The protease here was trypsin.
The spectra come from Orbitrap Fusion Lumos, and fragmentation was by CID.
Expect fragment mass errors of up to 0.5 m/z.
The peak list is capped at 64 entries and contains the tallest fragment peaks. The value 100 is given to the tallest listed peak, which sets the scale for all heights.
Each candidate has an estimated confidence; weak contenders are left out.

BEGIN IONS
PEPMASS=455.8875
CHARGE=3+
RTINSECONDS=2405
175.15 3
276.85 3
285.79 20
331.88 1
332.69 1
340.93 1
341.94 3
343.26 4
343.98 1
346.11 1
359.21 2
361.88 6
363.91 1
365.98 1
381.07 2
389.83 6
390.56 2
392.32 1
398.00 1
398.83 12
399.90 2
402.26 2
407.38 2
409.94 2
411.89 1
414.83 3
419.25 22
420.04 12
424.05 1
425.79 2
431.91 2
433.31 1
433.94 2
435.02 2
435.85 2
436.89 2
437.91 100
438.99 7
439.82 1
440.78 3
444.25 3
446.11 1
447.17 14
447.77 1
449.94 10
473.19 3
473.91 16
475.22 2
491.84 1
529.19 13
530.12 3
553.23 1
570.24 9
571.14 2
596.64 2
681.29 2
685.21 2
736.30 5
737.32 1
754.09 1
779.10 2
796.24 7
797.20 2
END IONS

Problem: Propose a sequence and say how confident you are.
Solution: QNHSTLDPNSPR
Match confidence: high

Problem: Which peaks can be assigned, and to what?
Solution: 175.15: y1; 285.79: y5 2+; 343.26: y6 2+; 398.83: b7 2+; 437.91: b8-H2O 2+; 447.17: b8 2+; 473.19: y4; 570.24: y5; 571.14: y5 isotope; 681.29: b6; 685.21: y6; 796.24: b7; 797.20: b7 isotope

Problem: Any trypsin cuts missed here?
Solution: No missed cleavages.